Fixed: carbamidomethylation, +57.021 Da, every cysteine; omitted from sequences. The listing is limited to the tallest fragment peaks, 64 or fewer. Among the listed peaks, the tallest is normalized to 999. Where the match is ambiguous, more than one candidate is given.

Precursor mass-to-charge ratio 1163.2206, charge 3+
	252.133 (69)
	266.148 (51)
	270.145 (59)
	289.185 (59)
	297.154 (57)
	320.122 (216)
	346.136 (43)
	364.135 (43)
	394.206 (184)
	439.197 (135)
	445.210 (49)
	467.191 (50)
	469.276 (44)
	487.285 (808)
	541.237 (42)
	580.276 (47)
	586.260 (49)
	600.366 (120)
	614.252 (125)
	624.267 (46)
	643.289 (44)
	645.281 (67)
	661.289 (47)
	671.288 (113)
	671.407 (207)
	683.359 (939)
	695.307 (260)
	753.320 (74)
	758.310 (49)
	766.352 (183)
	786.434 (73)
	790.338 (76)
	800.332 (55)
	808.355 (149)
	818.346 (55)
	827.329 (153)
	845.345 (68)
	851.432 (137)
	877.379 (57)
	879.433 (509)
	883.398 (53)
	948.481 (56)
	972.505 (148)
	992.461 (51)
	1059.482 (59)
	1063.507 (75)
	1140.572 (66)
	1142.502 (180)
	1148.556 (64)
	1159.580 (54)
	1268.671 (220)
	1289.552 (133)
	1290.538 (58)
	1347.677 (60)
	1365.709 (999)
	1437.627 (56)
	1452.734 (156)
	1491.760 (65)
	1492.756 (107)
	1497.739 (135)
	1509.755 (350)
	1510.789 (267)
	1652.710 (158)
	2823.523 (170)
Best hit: FGDFFGSSPTVM[Oxidation]FSEIAAAGSPPAQWDALPTAAK
Estimated probability: 99%
Modifications: oxidation on M12 | Theoretical neutral mass: 3486.6442 Da | Mass error: -1.2 ppm | Explained intensity: 70% | Cleavages seen: 19 of 33 | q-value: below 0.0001 | Taxon: Phaeocystis antarctica | Precursor neutral mass: 3486.640 Da | Residues whose order the peaks leave open: F1-D3, P9-V11, F13-E15, I16-A19, P23-Q25, P30-T31, A32-K34
Peak annotations: 252.133 -> int PTA-H2O; 266.148 -> int PPA; 270.145 -> int PTA; 289.185 -> y3+; 297.154 -> int PAQ; 320.122 -> b3+; 394.206 -> int PPAQ; 439.197 -> a4+; 445.210 -> int PTVM[Oxidation]; 467.191 -> b4+; 469.276 -> y5-H2O+; 487.285 -> y5+; 586.260 -> a5+; 600.366 -> y6+; 614.252 -> b5+; 671.288 -> b6+; 671.407 -> y7+; 683.359 -> y13++; 695.307 -> int PPAQWD; 758.310 -> b7+; 786.434 -> y8+; 827.329 -> b8-H2O+; 845.345 -> b8+; 972.505 -> y9+; 1142.502 -> b11+; 1268.671 -> y12+; 1289.552 -> b12+; 1347.677 -> y13-H2O+; 1365.709 -> y13+; 1452.734 -> y14+; 1491.760 -> y15-H2O+; 1492.756 -> y15-NH3+; 1509.755 -> y15+; 1652.710 -> b15+

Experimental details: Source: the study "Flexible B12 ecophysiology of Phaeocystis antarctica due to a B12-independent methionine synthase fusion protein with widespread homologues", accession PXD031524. Sample source (organism): Phaeocystis antarctica. Peptides were generated by digestion with trypsin. The measurements were made on Q Exactive.